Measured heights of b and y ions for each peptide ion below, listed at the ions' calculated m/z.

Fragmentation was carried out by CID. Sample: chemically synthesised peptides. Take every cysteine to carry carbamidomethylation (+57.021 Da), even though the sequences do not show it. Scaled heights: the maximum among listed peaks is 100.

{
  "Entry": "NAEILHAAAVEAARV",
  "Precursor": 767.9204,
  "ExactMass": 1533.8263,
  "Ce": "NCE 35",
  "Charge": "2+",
  "masses": [274.1874,315.1299,345.2245,393.7271,410.7192,416.2616,428.2140,429.2456,446.2378,495.7720,497.7751,541.2980,545.3042,554.3171,560.2933,595.8118,610.8591,631.3304,644.3726,675.3804,678.3569,709.3810,710.8990,715.4097,749.3940,786.4468,820.4312,857.4839,891.4683,990.5367,994.5428,1107.6270,1119.5793,1190.6165,1220.7109,1261.6536,1349.7535],
  "heights": [2.00,18.01,2.00,3.00,6.00,12.00,17.00,2.00,2.00,2.00,18.99,8.00,21.00,16.00,1.00,6.00,18.01,4.00,22.00,18.01,29.00,46.00,21.00,35.01,52.00,60.99,18.01,70.02,13.00,15.00,100.00,54.00,10.00,4.00,11.00,4.00,1.00],
  "ann": ["y2","b3","y3","y8^2","b8^2","y4","b4","y9^2","b9^2","b10^2","y10^2","b5","y5","y11^2","b11^2","b12^2","y12^2","b13^2","y6","y13^2","b6","b14^2","y14^2","y7","b7","y8","b8","y9","b9","b10","y10","y11","b11","b12","y12","b13","y13"]
}

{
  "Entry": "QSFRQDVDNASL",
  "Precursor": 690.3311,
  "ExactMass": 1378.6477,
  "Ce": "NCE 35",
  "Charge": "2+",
  "masses": [219.1339,290.1711,404.2140,488.7278,509.2516,519.2674,545.7493,581.2678,582.7858,618.3093,624.7838,626.3018,647.3260,733.3363,762.3529,861.3948,976.4483,1017.4960,1090.4912,1161.5283,1164.5643],
  "heights": [5.00,2.00,3.00,2.00,2.00,15.00,14.00,100.00,5.00,5.00,75.98,7.00,7.00,4.00,7.00,34.01,15.00,4.00,7.00,12.00,3.00],
  "ann": ["y2","y3","y4","b8^2","y9^2","b4","b9^2","b10^2","y10^2","y6","b11^2","y11^2","b5","y7","b6","y8","b8","y9","b9","b10","y10"]
}

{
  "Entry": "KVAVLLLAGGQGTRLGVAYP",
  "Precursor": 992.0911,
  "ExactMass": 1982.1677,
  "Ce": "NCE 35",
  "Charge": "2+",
  "masses": [511.3603,624.4443,682.9222,737.5284,739.4643,767.9750,775.4461,808.5655,817.5092,853.0278,865.5870,876.4938,922.6084,928.0436,933.5153,934.5594,1050.6670,1061.5739,1107.6885,1118.5953,1175.6167,1208.7361,1246.6538,1359.7379,1364.8373,1472.8220,1477.9213],
  "heights": [1.00,2.00,2.00,4.00,3.00,4.00,2.00,8.00,17.00,45.00,3.00,3.00,2.00,2.00,4.00,100.00,3.00,1.00,1.00,3.00,8.00,2.00,5.00,3.00,3.00,1.00,3.00],
  "ann": ["b5","b6","b14^2","b7","b15^2","b16^2","y7","b8","b17^2","b18^2","b9","y8","b10","y19^2","y9","b19^2","b11","y10","b12","y11","y12","b13","y13","y14","b14","y15","b15"]
}

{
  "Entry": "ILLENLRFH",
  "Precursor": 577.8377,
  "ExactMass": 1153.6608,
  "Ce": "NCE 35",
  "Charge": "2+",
  "masses": [227.1754,303.1452,340.2595,343.6903,408.2116,459.2463,464.7536,469.3021,500.3029,521.2957,572.3303,583.3450,686.3733,696.4291,815.4158,852.5302,928.4999,999.5986,1041.5840],
  "heights": [27.00,9.00,8.00,2.00,4.00,20.00,100.00,6.00,7.00,32.01,10.00,3.00,32.01,3.00,42.99,16.00,49.00,26.00,1.00],
  "ann": ["b2","y2","b3","y5^2","y6^2","y3","y7^2","b4","b8^2","y8^2","y4","b5","y5","b6","y6","b7","y7","b8","y8"]
}